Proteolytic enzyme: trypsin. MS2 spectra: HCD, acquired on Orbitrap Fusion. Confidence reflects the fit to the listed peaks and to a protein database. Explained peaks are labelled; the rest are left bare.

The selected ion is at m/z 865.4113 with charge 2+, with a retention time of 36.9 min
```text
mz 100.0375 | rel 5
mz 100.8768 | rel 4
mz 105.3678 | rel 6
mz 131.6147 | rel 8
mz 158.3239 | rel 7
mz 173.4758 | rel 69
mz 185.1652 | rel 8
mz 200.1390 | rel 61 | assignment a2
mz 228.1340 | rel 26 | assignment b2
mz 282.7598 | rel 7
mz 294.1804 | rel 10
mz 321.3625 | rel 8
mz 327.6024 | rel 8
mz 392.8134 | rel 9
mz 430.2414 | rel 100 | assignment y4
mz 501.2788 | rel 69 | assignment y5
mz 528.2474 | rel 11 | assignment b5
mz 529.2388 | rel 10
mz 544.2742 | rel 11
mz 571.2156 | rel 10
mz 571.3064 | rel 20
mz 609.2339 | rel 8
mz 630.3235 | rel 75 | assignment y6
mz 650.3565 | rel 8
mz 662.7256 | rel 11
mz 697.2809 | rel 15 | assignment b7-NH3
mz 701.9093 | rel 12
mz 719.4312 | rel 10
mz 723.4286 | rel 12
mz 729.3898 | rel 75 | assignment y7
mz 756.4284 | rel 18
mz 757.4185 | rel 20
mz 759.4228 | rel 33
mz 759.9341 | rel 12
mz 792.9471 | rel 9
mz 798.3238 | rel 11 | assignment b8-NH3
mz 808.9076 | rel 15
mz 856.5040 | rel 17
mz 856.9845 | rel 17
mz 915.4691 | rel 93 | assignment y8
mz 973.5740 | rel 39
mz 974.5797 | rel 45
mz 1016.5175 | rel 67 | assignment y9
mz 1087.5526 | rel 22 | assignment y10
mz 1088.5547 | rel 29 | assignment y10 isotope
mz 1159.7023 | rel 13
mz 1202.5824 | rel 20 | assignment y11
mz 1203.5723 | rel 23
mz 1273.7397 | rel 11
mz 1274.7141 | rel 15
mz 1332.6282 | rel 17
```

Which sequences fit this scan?
NIGNEDATWVEAPSAR 0.99
Another precursor seems to contribute: VIDKDGKPLLQVEFK, 2+, precursor 865.00. Ions: y2 at 294.1804 | b5 at 571.3064 | y5 at 650.3565 | b7 at 756.4284 | y8 at 973.5740